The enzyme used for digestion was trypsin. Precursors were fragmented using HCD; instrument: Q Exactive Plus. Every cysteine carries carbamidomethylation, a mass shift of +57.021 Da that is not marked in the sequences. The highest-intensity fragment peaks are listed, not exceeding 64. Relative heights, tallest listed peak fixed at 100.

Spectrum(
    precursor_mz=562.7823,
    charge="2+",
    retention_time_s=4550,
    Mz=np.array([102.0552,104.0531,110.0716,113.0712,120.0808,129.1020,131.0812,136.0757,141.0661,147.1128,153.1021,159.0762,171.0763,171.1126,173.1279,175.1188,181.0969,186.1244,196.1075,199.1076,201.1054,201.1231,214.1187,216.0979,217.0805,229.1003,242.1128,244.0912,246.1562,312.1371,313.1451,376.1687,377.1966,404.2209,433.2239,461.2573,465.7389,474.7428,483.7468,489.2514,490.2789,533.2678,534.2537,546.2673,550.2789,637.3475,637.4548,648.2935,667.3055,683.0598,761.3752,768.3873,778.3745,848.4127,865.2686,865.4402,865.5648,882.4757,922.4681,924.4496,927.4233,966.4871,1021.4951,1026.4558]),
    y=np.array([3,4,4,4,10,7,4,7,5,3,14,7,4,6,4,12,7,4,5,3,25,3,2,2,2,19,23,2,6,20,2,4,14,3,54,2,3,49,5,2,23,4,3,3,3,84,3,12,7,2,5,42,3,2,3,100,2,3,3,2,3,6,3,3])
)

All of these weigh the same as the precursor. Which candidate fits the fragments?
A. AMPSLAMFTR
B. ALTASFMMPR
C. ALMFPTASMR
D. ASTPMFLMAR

D, i.e. ASTPMFLMAR. The counts of b and y ions that match are 2 for A, 2 for B, 1 for C and 11 for D.

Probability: 0.99
Peak identities: {"865.44": "y7", "637.35": "y5", "433.22": "y7++", "474.74": "y8-H2O++", "768.39": "y6", "201.11": "internal-PM-CO", "490.28": "y4", "242.11": "b3-H2O", "229.10": "internal-PM", "377.20": "y3", "175.12": "y1", "120.08": "imm F", "181.10": "internal-TP-H2O", "159.08": "b2", "171.11": "internal-TP-CO", "966.49": "y8", "246.16": "y2", "483.75": "y8++", "141.07": "b2-H2O", "376.17": "internal-PMF", "104.05": "imm M", "131.08": "a2", "199.11": "internal-TP", "848.41": "y7-NH3", "489.25": "internal-PMFL"}
Probable second peptide in the scan: KFDFEPYIDEQTR, 3+, precursor 563.27. Ions: y3 404.22, y4 533.27, y5 648.29, b5 667.31, y6 761.38, b7 927.42, y8 1021.50